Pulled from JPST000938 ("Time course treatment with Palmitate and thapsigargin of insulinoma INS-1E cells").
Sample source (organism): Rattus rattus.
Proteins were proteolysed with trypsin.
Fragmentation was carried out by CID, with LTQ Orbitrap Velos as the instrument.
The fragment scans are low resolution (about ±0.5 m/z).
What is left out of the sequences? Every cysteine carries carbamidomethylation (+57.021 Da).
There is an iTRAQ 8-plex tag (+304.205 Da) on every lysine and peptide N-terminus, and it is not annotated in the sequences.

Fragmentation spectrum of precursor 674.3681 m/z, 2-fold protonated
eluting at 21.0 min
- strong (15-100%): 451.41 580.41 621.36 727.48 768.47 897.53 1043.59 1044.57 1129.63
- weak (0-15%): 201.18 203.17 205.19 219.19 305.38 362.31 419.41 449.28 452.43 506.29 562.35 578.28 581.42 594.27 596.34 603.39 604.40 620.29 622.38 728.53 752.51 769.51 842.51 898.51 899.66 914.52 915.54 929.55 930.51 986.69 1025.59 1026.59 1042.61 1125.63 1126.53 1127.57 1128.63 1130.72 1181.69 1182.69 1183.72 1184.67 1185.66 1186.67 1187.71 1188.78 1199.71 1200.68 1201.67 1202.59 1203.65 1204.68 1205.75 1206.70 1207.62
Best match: GSFGDEK
Confidence: secure
PTMs: only the fixed ones
Formula: C45[13C]14H94N14[15N]2O19
Annotation: 451.41 [y1+]; 580.41 [y2+]; 752.51 [y4+]; 986.69 [y6+]; 362.31 [b1+]; 449.28 [b2+]; 596.34 [b3+]; 768.47 [b5+]; 897.53 [b6+]; 562.35 [y2-H2O+]; 578.28 [b3-H2O+]; 452.43 [y1+ isotope]; 581.42 [y2+ isotope]; 769.51 [b5+ isotope]; 898.51 [b6+ isotope]